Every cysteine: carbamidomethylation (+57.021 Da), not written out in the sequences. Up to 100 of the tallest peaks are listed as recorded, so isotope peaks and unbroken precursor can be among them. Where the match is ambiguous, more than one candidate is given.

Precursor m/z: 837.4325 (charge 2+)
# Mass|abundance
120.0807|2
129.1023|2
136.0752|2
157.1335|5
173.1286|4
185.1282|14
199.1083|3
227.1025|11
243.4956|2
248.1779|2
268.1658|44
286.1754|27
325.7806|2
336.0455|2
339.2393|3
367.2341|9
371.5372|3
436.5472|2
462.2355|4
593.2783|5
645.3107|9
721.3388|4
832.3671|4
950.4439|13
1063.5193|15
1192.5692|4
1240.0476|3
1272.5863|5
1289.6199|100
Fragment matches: {"462.2355": "y4", "593.2783": "y5 +M", "721.3388": "y6 +Q", "950.4439": "y8 +TQ", "1063.5193": "y9 +L", "1192.5692": "y10 +E", "1289.6199": "y11 +P", "645.3107": "y11^2", "185.1282": "b2 +AL", "286.1754": "b3 +T", "129.1023": "y1-H2O", "832.3671": "y7-NH3", "1272.5863": "y11-NH3", "268.1658": "b3-H2O", "367.2341": "b4-H2O", "157.1335": "a2", "199.1083": "internal-PE-CO", "227.1025": "internal-PE", "120.0807": "Imm-F"}
Best hit: ALTVPELTQQMFD[Dehydrated]AK
Confidence in the match: 85%
Modified residues: dehydration on D13; Molecular formula: C75H120N18O23S; Precursor error: +0.6 ppm; Bond coverage: 9 of 14; Precursor neutral mass: 1672.850 Da; Order not fixed by the main ion series: A1-L2, T8-Q9, F12-K15

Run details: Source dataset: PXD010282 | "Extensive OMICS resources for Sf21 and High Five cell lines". Species listed for the study: Spodoptera frugiperda and Trichoplusia ni. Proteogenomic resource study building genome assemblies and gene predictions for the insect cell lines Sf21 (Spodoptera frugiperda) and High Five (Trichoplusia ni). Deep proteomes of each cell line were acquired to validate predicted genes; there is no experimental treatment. Experimental condition: strain: High Five; material: cells; extract: tryptic peptides, high pH reversed-phase prefractionated; method: MaxQuant Andromeda peak list, HCD FTMS. The protease used was trypsin. Note that fragments of known charge are reported as if singly charged.